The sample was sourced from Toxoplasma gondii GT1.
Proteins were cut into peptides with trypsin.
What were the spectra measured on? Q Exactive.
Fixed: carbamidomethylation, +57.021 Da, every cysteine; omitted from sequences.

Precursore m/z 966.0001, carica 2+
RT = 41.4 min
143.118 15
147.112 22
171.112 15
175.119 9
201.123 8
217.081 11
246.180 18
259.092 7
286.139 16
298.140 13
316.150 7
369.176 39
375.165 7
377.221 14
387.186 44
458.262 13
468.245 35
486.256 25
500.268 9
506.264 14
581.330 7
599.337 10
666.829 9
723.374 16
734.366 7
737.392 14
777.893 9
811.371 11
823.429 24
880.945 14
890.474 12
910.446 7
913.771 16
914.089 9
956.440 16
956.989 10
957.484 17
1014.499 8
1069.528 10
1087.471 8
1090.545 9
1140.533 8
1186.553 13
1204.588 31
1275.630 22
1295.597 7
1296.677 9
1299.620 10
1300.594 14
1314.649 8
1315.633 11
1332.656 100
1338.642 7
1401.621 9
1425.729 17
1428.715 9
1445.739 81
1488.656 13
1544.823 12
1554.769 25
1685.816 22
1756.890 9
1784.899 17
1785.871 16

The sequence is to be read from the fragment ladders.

The precursor ion (m/z 966.0001, charge 2+) has a neutral mass of 1929.986 Da.

Starting from water plus a proton (19.018), the y series reads from the C-terminus:
y1 147.112: +128.094 = K
y2 246.180: +99.068 = V
y3 377.221: +131.041 = M
y4 506.264: +129.043 = E
y6 734.366: +228.102 = a gap consistent with D + L/I, or E + V, or M + P, or N + N
y7 890.474: +156.108 = R
y9 1090.545: +200.071 = a gap consistent with A + E
y10 1204.588: +114.043 = N
y11 1275.630: +71.042 = A
y12 1332.656: +57.026 = G
y13 1445.739: +113.083 = L/I
MH+ - last y ion: 485.25 = residues not identified by this step

b-ion series, N-terminus onward, starting at 1.007 (a proton):
b2 171.112: +170.105 = a gap consistent with A + V, or G + L/I
b3 286.139: +115.027 = D
b4 387.186: +101.047 = T
b5 486.256: +99.070 = V
b6 599.337: +113.081 = L/I
b? 1296.677: +697.340 = residues not identified by this step
b? 1425.729: +129.052 = E
b? 1554.769: +129.040 = E
b? 1685.816: +131.047 = M
Difference between MH+ less water and the last b ion: 227.17 = a gap consistent with K + V

b 1296.677 plus y 734.366 differs from the neutral mass plus two protons by 99.04 = V

These steps get as far as [gap 170.105]DTVLGAN[gap 200.071]RVEEMVK, leaving the gaps open. L = Leu or Ile.

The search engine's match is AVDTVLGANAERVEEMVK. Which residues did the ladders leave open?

The gap of 170.105 is AV, calculated 170.106.
The gap of 200.071 is AE, calculated 200.080.
Its calculated mass is 1929.983 Da, and the precursor gives 1929.986.

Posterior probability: 99%
Annotation:
ion	m/z
y12	1332.66
y13	1445.74
b4	387.19
b4-H2O	369.18
b5-H2O	468.25
y10	1204.59
b5	486.26
b15	1554.77
y15 2+	823.43
y11	1275.63
y1	147.11
b16	1685.82
y2	246.18
prec-NH3 2+	957.48
b14	1425.73
b3	286.14
y13 2+	723.37
a2	143.12
b2	171.11
y3	377.22
y4	506.26
y16 2+	880.95
a5	458.26
int. VDT-H2O	298.14
y7	890.47
y12-NH3	1315.63
int. DT	217.08
b6	599.34
prec-H2O 2+	956.99
b15 2+	777.89
b13	1296.68
y9	1090.55
y12 2+	666.83
y13-NH3	1428.72
y12-H2O	1314.65
int. TV	201.12
b6-H2O	581.33
int. VDT	316.15
y6	734.37
int. EE	259.09